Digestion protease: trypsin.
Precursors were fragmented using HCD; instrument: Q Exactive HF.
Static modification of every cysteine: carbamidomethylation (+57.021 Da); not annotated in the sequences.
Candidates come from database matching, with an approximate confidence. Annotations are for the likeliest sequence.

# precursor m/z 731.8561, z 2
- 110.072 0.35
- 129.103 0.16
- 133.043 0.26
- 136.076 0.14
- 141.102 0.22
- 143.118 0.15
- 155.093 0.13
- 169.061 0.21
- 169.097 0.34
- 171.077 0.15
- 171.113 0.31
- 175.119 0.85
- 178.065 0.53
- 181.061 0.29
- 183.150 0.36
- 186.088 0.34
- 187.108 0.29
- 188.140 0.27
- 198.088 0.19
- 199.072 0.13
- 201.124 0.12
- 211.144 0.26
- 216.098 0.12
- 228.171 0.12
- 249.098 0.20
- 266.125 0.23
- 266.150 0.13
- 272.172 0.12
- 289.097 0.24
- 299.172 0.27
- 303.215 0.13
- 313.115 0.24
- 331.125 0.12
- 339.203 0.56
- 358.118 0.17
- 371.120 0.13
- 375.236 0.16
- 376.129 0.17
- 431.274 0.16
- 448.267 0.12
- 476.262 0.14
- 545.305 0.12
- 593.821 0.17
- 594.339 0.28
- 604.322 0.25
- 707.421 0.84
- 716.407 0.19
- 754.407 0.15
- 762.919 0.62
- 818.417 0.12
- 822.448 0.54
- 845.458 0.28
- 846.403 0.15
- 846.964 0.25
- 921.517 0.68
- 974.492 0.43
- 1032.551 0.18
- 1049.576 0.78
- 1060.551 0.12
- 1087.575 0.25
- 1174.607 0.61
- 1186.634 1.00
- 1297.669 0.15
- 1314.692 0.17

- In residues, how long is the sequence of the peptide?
  It contains 12 residues.

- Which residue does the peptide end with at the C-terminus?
  The residue is arginine (R).

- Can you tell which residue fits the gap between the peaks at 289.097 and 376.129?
  Difference 87.032, in line with serine (S) (residue mass 87.032).

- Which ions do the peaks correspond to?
  y1 +R = 175.119 | y3 +SL = 375.236 | y6 +NNL = 716.407 | y8 +EE = 974.492 | y9 +L = 1087.575 | y10 +S = 1174.607 | b2 +CQ = 289.097 | b3 +S = 376.129 | b3-H2O = 358.118 | a1 = 133.043

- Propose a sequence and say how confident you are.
  CQSLEENNLSLR (confidence 99%)